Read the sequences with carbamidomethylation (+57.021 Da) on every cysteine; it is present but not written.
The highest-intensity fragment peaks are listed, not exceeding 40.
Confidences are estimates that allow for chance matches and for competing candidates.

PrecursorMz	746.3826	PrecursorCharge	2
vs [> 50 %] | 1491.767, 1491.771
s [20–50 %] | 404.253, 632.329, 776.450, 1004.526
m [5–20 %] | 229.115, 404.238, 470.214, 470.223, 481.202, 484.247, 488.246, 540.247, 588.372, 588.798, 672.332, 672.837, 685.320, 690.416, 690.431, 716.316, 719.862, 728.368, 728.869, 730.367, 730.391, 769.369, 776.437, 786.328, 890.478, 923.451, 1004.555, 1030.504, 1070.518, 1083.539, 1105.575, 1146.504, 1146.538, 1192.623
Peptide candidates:
#1 LDASTNNSTAIGLSK - very high, 99%
Intensity explained: 52%; Bond coverage: 8 of 14; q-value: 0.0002; From protein: Phosphonates ABC transporter, periplasmic phosphonates-binding protein (CC_0362, Q9AB69); Protein positions: 198-212; Organism: Caulobacter vibrioides; Observed mass: 1490.751 Da
Annotated peaks:
229.115 b_2
404.253 y_4
470.223 b_5-H2O
588.372 y_6
632.329 y_13²⁺
716.316 b_7
776.450 y_8
786.328 b_8-NH3
890.478 y_9
1004.526 y_10
1070.518 b_11-H2O
1105.575 y_11
1192.623 y_12
1491.767 prec

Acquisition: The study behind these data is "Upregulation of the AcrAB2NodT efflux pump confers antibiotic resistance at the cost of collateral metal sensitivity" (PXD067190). Organism: Caulobacter vibrioides. The proteins had been digested by trypsin. Instrument: timsTOF Pro.